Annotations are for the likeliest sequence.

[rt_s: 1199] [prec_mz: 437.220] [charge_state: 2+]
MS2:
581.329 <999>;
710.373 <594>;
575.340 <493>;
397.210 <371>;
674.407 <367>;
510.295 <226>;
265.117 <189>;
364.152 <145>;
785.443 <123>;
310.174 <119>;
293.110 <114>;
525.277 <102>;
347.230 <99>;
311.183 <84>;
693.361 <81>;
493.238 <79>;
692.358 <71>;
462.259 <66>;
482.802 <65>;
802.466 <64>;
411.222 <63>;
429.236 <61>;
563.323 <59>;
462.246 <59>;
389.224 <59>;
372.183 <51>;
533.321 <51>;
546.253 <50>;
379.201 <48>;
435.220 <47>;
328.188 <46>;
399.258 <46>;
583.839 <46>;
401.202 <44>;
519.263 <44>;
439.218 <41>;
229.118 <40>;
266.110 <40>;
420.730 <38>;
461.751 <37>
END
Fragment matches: 265.117: a2 | 293.110: b2 | 310.174: y2 | 364.152: b3 | 379.201: y3-H2O | 397.210: y3 | 401.202: internal-EALS | 510.295: y4 | 546.253: b5-H2O | 563.323: y5-H2O | 581.329: y5 | 692.358: y6-H2O | 710.373: y6
Matches:
  YEALSYK (0.99)
Mods: none; Monoisotopic mass: 872.4280 Da; Explained intensity: 56%; Backbone bonds with an ion: 5 of 6; Protein: Carboxypeptidase S1 (CCNA_03531, A0A0H3CDB9); Precursor neutral mass: 872.425 Da; Stretches of unproven order: Y6-K7
Probable second peptide in the scan: AQVIDVTK, 2+, precursor 437.26. Ions: 347.230: y3 | 462.259: y4 | 575.340: y5 | 674.407: y6 | 802.466: y7

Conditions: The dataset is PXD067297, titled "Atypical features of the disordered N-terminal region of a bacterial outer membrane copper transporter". In terms of species, the sample is from Caulobacter vibrioides NA1000. Sample details: strain: NA1000; medium: PYE. The sample was digested using trypsin. Run on timsTOF Pro.